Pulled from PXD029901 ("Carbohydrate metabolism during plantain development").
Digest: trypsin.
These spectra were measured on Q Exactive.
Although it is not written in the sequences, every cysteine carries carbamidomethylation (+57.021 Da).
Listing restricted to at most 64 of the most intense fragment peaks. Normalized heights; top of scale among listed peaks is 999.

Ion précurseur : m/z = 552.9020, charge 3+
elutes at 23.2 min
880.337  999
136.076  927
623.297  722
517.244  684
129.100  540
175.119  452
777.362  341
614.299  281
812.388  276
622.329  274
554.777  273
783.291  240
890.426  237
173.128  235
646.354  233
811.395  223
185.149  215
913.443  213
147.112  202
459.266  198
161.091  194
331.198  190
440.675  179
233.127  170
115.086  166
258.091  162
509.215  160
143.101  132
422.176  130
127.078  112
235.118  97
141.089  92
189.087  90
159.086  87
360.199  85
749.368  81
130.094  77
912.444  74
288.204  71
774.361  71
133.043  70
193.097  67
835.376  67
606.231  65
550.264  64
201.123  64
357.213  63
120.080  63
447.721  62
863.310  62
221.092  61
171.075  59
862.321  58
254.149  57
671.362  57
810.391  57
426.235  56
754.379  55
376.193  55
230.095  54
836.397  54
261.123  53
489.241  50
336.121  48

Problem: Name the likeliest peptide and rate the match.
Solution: KIDCPYPCNSSCR (99%)

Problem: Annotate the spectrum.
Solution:
- Imm-C(cam), 133.043
- Imm-Y, 136.076
- y1, 175.119
- b3, 357.213
- y3, 422.176
- y7(2+), 440.675
- y4, 509.215
- b4, 517.244
- y5-17, 606.231
- b5, 614.299
- a6, 749.368
- b6, 777.362
- y6, 783.291
- y7-18, 862.321
- y7-17, 863.310
- y7, 880.337

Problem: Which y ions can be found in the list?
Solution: y1, y3, y4, y6 and y7.

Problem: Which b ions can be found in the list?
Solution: b3, b4, b5 and b6.

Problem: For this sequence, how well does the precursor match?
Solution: That is an error of -0.8 ppm, since the calculated m/z is 552.9024.

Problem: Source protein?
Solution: Pectin acetylesterase (GSMUA_47580.1, A0A804JT64, Musa acuminata), residues 410 to 422 (shared; other genes: 6).